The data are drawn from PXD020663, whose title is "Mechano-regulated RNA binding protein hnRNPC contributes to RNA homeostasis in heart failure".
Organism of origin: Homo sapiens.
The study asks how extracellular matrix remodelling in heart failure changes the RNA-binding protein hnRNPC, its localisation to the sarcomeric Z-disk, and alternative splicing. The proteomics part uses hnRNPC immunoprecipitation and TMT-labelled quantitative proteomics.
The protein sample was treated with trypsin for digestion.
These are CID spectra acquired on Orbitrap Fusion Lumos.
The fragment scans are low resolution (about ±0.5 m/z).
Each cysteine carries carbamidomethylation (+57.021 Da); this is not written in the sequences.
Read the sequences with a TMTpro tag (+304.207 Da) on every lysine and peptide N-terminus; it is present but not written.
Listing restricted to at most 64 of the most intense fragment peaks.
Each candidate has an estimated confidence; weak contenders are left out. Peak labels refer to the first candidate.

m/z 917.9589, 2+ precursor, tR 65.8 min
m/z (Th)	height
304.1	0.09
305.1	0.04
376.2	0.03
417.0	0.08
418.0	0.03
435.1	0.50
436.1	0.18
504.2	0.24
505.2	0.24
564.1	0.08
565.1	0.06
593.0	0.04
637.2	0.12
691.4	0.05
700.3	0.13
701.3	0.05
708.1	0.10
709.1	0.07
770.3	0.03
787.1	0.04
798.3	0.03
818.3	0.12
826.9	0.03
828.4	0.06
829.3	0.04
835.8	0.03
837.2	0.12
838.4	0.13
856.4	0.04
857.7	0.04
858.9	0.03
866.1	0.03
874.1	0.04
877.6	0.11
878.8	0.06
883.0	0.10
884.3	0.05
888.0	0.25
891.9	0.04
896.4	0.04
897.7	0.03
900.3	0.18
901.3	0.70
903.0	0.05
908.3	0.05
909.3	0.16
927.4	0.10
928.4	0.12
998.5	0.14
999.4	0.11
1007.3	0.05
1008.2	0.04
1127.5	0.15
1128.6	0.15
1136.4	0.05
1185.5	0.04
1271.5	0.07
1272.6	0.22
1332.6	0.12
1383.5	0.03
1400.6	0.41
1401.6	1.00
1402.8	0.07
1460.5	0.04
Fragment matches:
435.1	y4
564.1	y5
708.1	y7
837.2	y8
908.3	y9
1007.3	y10
376.2	b1
504.2	b2
700.3	b4
828.4	b5
927.4	b6
998.5	b7
1127.5	b8
1271.5	b10
1400.6	b11
417.0	y4-H2O
1383.5	b11-NH3
436.1	y4 iso1
701.3	b4 iso1
999.4	b7 iso1
Assignment: AQPVQVAEGSEPDGF [99%]
Chemical formula: C74[13C]7H124N18[15N]2O28; Calculated monoisotopic mass: 1833.9069 Da; Bond coverage: 9 of 14; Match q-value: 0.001; Source protein: Gelsolin (GSN, P06396); Organism: Homo sapiens; Peptide ends: one end was not made by the enzyme; Stretches of unproven order: P3-V4, G9-S10, P12-F15